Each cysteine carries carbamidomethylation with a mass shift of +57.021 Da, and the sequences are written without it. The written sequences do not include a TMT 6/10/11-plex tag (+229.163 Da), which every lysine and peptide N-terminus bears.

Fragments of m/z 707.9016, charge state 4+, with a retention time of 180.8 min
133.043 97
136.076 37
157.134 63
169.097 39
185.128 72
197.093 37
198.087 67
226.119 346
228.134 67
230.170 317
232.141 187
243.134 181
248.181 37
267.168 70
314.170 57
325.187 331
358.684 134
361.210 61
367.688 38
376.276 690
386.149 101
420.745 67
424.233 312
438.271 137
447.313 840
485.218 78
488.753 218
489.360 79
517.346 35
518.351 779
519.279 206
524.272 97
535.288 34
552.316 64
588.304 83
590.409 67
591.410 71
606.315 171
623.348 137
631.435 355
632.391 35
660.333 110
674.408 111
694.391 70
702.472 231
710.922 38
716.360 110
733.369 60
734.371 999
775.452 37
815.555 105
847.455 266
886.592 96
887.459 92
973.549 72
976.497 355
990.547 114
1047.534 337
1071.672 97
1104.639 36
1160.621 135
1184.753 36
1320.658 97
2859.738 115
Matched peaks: imm. C(cam) at 133.043 | int AL-28 at 157.134 | int AL at 185.128 | int PQ at 226.119 | int QV at 228.134 | tag ion at 230.170 | int LE at 243.134 | int LEA at 314.170 | int PQV at 325.187 | b1 at 361.210 | y1 at 376.276 | int CPQ at 386.149 | int PQVI at 438.271 | y2 at 447.313 | int CPQV at 485.218 | y3 at 518.351 | b3 at 519.279 | int PQVIN at 552.316 | b4-18 at 588.304 | b4 at 606.315 | int PQVINA at 623.348 | y4 at 631.435 | y5 at 702.472 | b5-18 at 716.360 | b5 at 734.371 | y6 at 815.555 | b6 at 847.455 | y7 at 886.592 | b7 at 976.497 | b8 at 1047.534 | y9 at 1071.672 | b9 at 1160.621 | y10 at 1184.753 | b10 at 1320.658
Hits: {"MSASQLEALCPQVINAALALAAK": "99%"}
Mods: only the fixed ones | Theoretical neutral mass: 2827.5706 Da | Precursor error: +2.4 ppm | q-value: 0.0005 | Taxon: Homo sapiens | Neutral mass: 2827.577 Da

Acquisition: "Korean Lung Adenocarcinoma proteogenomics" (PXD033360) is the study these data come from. Biological source: Homo sapiens. The protease used was trypsin. Instrument = Q Exactive; fragmentation = HCD.